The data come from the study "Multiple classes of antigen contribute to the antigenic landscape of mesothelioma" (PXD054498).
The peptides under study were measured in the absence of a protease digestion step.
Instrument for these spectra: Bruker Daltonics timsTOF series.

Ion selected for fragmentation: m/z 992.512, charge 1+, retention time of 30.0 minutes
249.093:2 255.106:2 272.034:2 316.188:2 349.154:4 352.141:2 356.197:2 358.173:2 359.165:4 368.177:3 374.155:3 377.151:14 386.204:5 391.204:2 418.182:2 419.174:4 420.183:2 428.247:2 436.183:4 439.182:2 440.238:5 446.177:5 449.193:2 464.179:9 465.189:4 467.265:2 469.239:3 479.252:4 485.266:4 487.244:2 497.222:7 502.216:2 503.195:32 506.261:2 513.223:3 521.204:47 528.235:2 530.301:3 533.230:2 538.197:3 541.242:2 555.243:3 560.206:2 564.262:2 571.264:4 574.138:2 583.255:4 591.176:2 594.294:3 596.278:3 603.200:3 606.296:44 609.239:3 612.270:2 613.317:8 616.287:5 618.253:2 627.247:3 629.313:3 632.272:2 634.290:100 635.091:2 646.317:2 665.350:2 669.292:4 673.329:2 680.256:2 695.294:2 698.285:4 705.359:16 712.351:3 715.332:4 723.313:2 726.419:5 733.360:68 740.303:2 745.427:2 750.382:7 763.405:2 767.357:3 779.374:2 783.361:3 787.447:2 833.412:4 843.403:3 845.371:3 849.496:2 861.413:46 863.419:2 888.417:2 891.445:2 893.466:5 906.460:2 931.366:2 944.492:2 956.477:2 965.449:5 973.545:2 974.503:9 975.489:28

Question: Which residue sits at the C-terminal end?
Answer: Leucine or isoleucine [L/I].

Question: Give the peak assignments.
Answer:
ion	m/z
b2 +(pyro)-QH	249.09
b3 +Q	377.15
b4 +S	464.18
b5 +G	521.20
b6 +I	634.29
b7 +V	733.36
b8 +Q	861.41
y7-H2O	726.42
b4-H2O	446.18
b5-H2O	503.20
b6-H2O	616.29
b7-H2O	715.33
b8-H2O	843.40
a3	349.15
a4	436.18
a6	606.30
a7	705.36
a8	833.41
p-H2O	974.50
p-NH3	975.49
internal QSGI	386.20
b4 13C	465.19

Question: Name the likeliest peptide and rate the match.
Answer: (pyro)-QHQSGIVQL
Assignment confidence: 0.99

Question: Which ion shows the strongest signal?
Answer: The ion b6 gives the peak at m/z 634.290; it corresponds to the first 6 residues (QHQSGI), charge 1+.